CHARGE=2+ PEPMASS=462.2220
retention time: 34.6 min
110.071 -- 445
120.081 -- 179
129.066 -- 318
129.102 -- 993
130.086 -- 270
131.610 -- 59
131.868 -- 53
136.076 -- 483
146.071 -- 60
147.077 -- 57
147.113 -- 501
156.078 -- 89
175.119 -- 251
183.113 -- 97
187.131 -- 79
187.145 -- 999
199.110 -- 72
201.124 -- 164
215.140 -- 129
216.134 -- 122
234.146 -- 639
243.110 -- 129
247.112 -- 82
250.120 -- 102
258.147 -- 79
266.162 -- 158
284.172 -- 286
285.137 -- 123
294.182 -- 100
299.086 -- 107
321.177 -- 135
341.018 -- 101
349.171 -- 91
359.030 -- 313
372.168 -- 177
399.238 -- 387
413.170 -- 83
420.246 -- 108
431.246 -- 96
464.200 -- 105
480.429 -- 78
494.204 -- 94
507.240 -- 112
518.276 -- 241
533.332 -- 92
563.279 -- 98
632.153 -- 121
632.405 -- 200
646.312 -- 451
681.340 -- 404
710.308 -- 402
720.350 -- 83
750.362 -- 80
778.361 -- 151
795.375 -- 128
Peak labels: y1-H2O = 129.102 | y1 = 147.113 | immonium Y = 136.076 | immonium H = 110.071 | y5 = 681.340 | b2 = 129.066 | y2 = 284.172 | y1-NH3 = 130.086 | y4 = 518.276 | immonium F = 120.081 | int. SFH = 372.168 | y2-H2O = 266.162 | y6-NH3 = 778.361 | b3 = 243.110 | y6 = 795.375 | y3 = 431.246
Top hit: GANYSFHK
Conf.: 0.99
Formula: C42H58N12O12 | Calculated monoisotopic mass: 922.4297 Da | Precursor mass error: -0.3 ppm | Explained intensity: 43% | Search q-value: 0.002 | Species: Homo sapiens | Neutral mass: 922.429 Da | Order not fixed by the main ion series: G1-A2

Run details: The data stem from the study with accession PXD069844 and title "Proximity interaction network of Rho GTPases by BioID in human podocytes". Source organism: Homo sapiens. The sample: material: immortalized podocytes, streptavidin pulldown; treatment: BioID bait Rac1; genotype: wild type. Peptides were produced with trypsin as the protease. Instrument used: Orbitrap Fusion.